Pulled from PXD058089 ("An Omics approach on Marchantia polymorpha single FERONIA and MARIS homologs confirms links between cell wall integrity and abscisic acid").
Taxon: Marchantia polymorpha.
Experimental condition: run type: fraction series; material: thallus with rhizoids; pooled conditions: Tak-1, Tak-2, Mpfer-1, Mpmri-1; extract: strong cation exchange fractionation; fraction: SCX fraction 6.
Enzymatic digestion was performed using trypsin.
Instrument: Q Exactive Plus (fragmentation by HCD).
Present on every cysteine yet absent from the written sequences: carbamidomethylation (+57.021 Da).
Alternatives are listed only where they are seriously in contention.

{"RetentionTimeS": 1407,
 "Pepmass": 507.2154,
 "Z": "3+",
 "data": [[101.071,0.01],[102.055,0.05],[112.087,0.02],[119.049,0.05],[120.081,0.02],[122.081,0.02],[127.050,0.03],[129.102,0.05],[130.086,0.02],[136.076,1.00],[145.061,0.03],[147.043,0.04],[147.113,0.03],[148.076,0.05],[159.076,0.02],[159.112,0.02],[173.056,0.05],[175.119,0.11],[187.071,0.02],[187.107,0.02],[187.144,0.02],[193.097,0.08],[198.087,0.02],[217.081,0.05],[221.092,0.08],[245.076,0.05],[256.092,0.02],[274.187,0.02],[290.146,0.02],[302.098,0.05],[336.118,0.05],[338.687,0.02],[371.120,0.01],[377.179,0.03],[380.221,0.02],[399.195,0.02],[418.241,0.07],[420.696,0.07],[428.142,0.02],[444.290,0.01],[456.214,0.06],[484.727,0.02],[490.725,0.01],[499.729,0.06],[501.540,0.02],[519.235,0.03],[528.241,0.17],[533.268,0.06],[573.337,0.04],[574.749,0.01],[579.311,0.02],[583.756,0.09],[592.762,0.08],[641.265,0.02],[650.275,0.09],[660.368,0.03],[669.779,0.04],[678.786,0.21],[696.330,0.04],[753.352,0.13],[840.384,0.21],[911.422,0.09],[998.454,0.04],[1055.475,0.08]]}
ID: YGDEGSASGYDKDR
Confidence: near certain, 99%
Modified residues: none
Formula: C62H90N18O27
Precursor error: +1.4 ppm
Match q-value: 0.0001
Order taken from the database: none
Assigned peaks: [(102.06, "imm E"), (112.09, "imm R-17"), (127.05, "internal GS-18"), (136.08, "imm Y"), (145.06, "internal GS"), (159.08, "internal SA"), (173.06, "internal GD"), (175.12, "y1"), (187.07, "internal EG"), (193.10, "a2"), (217.08, "internal DE-28"), (221.09, "b2"), (245.08, "internal DE"), (290.15, "y2"), (302.10, "internal GDE"), (336.12, "b3"), (377.18, "y6^2+"), (418.24, "y3"), (420.70, "y7^2+"), (456.21, "y8^2+"), (490.73, "y9-18^2+"), (499.73, "y9^2+"), (501.54, "p-17^3+"), (519.24, "y10-18^2+"), (528.24, "y10^2+"), (533.27, "y4"), (583.76, "y11-18^2+"), (592.76, "y11^2+"), (641.27, "y12-18^2+"), (650.28, "y12^2+"), (669.78, "y13-18^2+"), (678.79, "y13^2+"), (696.33, "y5"), (753.35, "y6"), (840.38, "y7"), (911.42, "y8"), (998.45, "y9"), (1055.48, "y10")]